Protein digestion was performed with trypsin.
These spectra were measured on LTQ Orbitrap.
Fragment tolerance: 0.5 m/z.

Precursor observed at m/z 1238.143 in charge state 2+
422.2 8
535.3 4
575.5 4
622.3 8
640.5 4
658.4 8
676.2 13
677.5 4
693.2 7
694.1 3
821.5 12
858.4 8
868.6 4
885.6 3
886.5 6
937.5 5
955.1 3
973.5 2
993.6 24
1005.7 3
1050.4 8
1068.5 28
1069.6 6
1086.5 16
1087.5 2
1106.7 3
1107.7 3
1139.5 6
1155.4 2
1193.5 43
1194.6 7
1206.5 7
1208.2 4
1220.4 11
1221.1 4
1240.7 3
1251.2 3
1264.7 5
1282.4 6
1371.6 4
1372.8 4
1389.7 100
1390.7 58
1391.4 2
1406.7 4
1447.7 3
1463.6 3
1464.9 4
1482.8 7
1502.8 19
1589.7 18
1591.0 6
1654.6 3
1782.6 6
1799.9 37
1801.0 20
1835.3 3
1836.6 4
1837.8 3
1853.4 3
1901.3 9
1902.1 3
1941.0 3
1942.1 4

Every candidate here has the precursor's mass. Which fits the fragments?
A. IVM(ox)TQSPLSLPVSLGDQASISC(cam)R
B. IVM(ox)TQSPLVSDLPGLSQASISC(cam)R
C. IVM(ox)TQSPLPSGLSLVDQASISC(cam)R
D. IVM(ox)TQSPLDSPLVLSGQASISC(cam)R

A
Compare the matched b and y ions: 21 for A, 12 for B, 13 for C and 13 for D.

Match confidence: 99%
Annotated peaks:
  422.2 y3
  535.3 y4
  622.3 y5
  658.4 b6-H2O
  676.2 b6
  693.2 y6
  694.1 y6 13C
  821.5 y7
  858.4 a8
  886.5 b8
  973.5 b9
  993.6 y9
  1068.5 b10-H2O
  1086.5 b10
  1087.5 b10 13C
  1193.5 y11
  1194.6 y11 13C
  1264.7 b12-H2O
  1371.6 y13-H2O
  1389.7 y13
  1390.7 y13 13C
  1464.9 b14-H2O
  1482.8 b14
  1502.8 y14
  1589.7 y15
  1799.9 y17
  1801.0 y17 13C
  1941.0 b19
  1942.1 b19 13C